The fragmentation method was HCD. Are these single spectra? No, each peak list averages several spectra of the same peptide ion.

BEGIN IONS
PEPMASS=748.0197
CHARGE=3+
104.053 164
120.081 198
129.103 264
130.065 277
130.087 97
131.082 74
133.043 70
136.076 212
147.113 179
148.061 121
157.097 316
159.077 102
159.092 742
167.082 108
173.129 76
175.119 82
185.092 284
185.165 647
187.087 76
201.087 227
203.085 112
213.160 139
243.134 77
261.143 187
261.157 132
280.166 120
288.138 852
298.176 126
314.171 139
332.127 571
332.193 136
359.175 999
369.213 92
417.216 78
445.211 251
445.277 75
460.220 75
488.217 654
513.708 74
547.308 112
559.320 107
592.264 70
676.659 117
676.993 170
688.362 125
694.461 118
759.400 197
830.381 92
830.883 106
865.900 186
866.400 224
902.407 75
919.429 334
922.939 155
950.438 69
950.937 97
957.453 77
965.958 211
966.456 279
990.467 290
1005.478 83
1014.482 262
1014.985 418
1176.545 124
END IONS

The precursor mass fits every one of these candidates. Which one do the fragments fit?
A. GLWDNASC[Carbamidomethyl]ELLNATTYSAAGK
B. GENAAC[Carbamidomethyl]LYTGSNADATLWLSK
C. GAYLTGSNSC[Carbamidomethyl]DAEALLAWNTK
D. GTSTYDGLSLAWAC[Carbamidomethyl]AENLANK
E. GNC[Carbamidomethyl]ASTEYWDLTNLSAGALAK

Answer D: GTSTYDGLSLAWAC[Carbamidomethyl]AENLANK. How many b and y ions match? 1 for A, 1 for B, 2 for C, 14 for D and 1 for E.

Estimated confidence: 99%
Fragment ions:
159.092: imm W
919.429: y8
990.467: y9
129.103: y1-H2O
136.076: imm Y
759.400: y7
147.113: y1
332.193: y3
261.157: y2
688.362: y6
1176.545: y10
280.166: y5++
559.320: y5
159.077: b2
130.087: y1-NH3
460.220: y8++
902.407: y8-NH3
445.277: y4
131.082: y2++
133.043: imm C(cam)